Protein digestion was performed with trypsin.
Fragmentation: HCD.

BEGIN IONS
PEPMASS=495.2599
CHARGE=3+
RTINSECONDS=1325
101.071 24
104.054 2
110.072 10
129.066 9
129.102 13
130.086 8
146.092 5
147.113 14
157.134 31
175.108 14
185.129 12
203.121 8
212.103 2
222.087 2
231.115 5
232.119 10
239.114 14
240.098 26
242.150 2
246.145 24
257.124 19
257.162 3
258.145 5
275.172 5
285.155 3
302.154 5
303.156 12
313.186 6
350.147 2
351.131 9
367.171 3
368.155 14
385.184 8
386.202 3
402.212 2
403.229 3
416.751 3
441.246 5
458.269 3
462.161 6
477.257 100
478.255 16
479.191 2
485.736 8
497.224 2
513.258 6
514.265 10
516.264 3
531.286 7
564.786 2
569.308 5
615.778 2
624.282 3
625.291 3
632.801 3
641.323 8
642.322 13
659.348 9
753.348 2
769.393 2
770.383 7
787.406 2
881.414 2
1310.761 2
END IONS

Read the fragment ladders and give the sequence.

Converting the precursor at m/z 495.2599 (3+) to neutral mass gives 1482.758 Da.

We read the y series from the C-terminus, starting from water plus a proton (19.018):
y1 147.113: +128.095 = K
y2 275.172: +128.059 = Q
y3 403.229: +128.057 = Q
y4 531.286: +128.057 = Q
y5 659.348: +128.062 = Q
y6 787.406: +128.058 = Q
Delta (MH+ - last y): 696.36 = a gap, not read here

From the N-terminus, the b series, with one proton (1.007) as its origin:
b2 185.129: +184.122 = a gap (could be A + L/I, in either order)
b3 313.186: +128.057 = Q
b4 441.246: +128.060 = Q
b5 569.308: +128.062 = Q

The complement of y 787.406 lies 128.06 from b 569.308: Q

The steps fix [184.122]QQQQQQQQQK, where a mass stands for residues that they leave open.

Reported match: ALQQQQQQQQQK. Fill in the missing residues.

AL accounts for the 184.122 gap (calc. 184.121).
Whole peptide: calculated 1482.754 Da, measured 1482.758.

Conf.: 0.99
Ion assignments:
| m/z | ion |
|---|---|
| 101.071 | imm. Q |
| 129.102 | y(1)-H2O |
| 130.086 | y(1)-NH3 |
| 147.113 | y(1) |
| 157.134 | a(2) |
| 185.129 | b(2) |
| 257.162 | y(2)-H2O |
| 258.145 | y(2)-NH3 |
| 275.172 | y(2) |
| 313.186 | b(3) |
| 385.184 | int(QQQ) |
| 386.202 | y(3)-NH3 |
| 403.229 | y(3) |
| 441.246 | b(4) |
| 514.265 | y(4)-NH3 |
| 531.286 | y(4) |
| 569.308 | b(5) |
| 642.322 | y(5)-NH3 |
| 659.348 | y(5) |
| 770.383 | y(6)-NH3 |
| 787.406 | y(6) |